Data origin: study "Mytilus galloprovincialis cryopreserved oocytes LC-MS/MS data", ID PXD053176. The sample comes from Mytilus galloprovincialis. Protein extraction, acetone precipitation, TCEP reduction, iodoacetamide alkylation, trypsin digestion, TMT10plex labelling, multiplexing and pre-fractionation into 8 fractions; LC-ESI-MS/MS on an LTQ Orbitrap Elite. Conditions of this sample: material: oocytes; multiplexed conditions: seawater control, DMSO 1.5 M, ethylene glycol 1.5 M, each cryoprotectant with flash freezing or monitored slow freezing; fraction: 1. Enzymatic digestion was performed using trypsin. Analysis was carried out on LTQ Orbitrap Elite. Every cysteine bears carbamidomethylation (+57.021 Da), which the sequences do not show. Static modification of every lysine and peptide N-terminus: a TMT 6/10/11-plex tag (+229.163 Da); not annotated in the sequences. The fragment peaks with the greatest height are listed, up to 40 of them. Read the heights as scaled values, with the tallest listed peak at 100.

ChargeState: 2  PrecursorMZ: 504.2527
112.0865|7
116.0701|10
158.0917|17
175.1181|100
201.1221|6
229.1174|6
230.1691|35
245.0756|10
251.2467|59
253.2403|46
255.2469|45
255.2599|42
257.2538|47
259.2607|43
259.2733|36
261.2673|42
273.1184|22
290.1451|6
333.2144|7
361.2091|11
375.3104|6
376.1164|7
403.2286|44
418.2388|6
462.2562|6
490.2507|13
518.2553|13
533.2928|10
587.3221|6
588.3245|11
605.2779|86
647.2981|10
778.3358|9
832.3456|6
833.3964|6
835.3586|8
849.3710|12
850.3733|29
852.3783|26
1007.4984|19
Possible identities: unknown